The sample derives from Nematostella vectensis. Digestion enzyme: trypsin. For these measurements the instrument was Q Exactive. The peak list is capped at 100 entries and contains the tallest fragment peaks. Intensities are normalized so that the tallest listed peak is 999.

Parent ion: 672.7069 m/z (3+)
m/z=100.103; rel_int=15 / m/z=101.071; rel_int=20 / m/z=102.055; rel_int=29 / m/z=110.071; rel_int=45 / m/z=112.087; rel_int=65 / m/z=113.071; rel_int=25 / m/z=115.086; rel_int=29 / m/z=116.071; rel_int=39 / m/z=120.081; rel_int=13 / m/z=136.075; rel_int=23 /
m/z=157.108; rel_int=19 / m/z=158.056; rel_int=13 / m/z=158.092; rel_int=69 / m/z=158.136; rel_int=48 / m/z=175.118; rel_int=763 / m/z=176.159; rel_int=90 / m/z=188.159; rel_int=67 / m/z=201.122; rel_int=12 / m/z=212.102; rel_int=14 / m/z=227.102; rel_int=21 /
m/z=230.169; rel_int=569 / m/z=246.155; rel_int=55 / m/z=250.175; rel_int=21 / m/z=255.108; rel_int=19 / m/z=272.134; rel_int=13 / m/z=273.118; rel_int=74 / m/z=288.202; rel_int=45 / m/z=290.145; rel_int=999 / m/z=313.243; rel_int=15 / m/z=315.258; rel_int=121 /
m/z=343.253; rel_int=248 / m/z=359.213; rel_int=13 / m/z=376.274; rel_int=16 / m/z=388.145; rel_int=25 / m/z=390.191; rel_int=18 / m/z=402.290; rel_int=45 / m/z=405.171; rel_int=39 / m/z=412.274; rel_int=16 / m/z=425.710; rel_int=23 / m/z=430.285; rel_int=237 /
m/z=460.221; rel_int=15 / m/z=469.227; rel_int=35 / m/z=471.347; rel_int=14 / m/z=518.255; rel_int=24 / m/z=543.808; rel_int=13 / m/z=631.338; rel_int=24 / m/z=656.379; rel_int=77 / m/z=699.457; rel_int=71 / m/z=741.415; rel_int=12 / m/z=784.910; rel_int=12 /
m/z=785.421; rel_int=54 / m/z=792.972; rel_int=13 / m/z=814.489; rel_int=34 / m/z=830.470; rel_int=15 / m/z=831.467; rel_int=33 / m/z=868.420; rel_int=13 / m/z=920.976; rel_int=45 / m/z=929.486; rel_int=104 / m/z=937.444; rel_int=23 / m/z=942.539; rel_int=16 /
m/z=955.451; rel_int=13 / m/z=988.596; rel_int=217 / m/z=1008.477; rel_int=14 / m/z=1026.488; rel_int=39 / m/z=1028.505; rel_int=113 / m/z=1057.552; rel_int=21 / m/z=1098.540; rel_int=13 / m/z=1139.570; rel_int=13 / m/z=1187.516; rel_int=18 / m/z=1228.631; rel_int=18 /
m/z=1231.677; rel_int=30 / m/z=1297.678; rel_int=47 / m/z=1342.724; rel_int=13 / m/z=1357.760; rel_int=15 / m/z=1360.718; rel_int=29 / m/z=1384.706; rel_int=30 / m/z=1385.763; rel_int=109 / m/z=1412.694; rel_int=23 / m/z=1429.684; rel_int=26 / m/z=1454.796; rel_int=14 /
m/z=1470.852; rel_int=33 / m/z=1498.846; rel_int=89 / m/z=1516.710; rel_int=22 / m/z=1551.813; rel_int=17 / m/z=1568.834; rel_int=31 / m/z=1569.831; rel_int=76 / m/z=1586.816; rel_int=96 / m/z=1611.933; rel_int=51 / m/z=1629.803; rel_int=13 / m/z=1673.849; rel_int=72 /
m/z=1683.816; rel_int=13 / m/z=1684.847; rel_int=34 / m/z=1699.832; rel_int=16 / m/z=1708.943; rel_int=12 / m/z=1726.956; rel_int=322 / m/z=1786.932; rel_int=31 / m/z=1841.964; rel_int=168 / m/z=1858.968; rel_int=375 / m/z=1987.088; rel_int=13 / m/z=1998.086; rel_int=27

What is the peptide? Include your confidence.
[TMT6plex]-LSPEEQDK[TMT6plex]LIDDR [99%]

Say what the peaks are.
101.071: imm Q | 102.055: imm E | 112.087: imm R-NH3 | 157.108: y1-H2O+ | 158.092: y1-NH3+ | 175.118: y1+ | 227.102: internal-PE | 230.169: whole tag | 272.134: y2-H2O+ | 273.118: y2-NH3+ | 290.145: y2+ | 315.258: a1+ | 343.253: b1+ | 388.145: y3-NH3+ | 402.290: a2+ | 405.171: y3+ | 412.274: b2-H2O+ | 430.285: b2+ | 471.347: internal-K[TMT6plex]L | 518.255: y4+ | 631.338: y5+ | 656.379: b4+ | 699.457: internal-DK[TMT6plex]LI | 741.415: b9-NH3++ | 784.910: y11-H2O++ | 785.421: b5+ | 988.596: y6+ | 1028.505: b7+ | 1231.677: y8+ | 1357.760: a8+ | 1360.718: y9+ | 1385.763: b8+ | 1470.852: a9+ | 1498.846: b9+ | 1586.816: y11+ | 1611.933: b10+ | 1673.849: y12+ | 1708.943: b11-H2O+ | 1726.956: b11+